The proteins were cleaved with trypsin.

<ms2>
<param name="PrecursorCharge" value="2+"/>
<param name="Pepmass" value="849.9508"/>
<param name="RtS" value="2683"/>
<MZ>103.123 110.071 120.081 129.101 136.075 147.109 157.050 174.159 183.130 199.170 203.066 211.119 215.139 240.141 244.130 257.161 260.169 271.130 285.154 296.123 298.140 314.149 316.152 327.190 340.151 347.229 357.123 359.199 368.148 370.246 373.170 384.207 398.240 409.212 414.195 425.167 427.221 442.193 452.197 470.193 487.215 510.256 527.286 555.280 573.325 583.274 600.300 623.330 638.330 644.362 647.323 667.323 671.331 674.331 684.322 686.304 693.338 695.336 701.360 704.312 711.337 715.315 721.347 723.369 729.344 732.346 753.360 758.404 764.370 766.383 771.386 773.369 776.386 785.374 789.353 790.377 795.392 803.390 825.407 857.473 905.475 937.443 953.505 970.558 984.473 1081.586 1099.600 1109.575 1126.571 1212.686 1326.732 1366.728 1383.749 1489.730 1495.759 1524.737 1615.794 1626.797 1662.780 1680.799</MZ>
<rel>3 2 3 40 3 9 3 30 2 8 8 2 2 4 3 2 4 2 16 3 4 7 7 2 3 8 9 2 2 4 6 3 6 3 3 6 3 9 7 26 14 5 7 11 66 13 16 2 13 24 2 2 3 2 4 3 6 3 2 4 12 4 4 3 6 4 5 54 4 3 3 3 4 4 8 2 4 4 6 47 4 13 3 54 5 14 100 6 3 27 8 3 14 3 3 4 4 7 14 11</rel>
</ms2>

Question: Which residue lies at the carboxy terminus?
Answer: Lysine, symbol K.

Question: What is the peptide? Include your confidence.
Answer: SDLGNIELVNAPESIK [high, 99%]

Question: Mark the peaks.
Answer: 1099.60 y10 | 573.33 y5 | 758.40 y7 | 970.56 y9 | 857.47 y8 | 129.10 y1-H2O | 1212.69 y11 | 470.19 b5-NH3 | 644.36 y6 | 600.30 b6 | 285.15 int LGN | 487.22 b5 | 1383.75 y13 | 1081.59 y10-H2O | 583.27 b6-NH3 | 711.34 b7-H2O | 1326.73 y12 | 347.23 y3 | 203.07 b2 | 316.15 b3 | 729.34 b7 | 373.17 b4 | 825.41 b8-NH3 | 398.24 int LGNI | 298.14 b3-H2O | 427.22 int PESI | 1126.57 b11 | 1366.73 y13-NH3

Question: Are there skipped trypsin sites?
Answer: Missed sites: 0.

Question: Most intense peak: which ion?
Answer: The ion at m/z 1099.600 is y10, corresponding to the last 10 residues (ELVNAPESIK), charge 1+.